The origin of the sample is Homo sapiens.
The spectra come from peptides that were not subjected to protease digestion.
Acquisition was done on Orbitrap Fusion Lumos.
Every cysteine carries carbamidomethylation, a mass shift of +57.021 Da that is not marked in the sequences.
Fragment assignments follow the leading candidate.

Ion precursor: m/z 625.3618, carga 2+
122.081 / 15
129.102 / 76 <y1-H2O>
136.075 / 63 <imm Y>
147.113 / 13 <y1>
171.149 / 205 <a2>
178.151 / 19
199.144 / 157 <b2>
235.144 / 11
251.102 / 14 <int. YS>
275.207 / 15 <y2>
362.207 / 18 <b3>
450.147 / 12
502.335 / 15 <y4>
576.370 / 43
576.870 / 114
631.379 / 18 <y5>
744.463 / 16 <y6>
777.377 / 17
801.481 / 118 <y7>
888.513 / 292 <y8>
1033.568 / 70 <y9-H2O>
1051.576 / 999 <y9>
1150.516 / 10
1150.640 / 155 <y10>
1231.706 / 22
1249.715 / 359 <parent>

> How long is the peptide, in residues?
The peptide is 11 residues long.

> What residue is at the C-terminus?
Lysine, written K.

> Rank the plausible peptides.
#1 VVYSGLENIKK (0.99)

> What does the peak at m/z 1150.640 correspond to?
m/z 1150.640 represents y10, namely the last 10 residues (VYSGLENIKK), charge 1+.

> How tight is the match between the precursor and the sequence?
Since the calculated m/z is 625.3612, the error works out to +1.0 ppm.